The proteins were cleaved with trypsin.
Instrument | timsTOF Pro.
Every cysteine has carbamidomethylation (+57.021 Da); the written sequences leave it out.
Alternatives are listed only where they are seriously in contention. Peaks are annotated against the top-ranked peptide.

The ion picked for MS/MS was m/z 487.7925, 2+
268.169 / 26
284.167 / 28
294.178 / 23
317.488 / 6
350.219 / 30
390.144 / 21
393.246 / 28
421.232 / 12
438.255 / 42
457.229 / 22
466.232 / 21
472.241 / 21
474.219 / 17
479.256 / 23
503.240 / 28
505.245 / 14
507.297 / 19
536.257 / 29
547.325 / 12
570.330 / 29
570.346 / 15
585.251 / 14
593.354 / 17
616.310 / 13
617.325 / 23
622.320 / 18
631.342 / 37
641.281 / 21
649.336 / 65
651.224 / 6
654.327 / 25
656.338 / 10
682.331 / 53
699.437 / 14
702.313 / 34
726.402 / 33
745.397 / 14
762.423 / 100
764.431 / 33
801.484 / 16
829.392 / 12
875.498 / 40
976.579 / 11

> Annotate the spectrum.
- y2, 284.17
- y3, 421.23
- y7 2+, 438.26
- internal ILDH, 479.26
- y4, 536.26
- y5-H2O, 631.34
- y5, 649.34
- y6-NH3, 745.40
- y6, 762.42
- y7, 875.50

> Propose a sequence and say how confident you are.
VLILDHHK [99%]

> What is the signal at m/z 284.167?
You are looking at y2 at m/z 284.167, which corresponds to the last 2 residues (HK), charge 1+.

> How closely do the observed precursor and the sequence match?
We calculate m/z 487.7927, so the error is -0.5 ppm.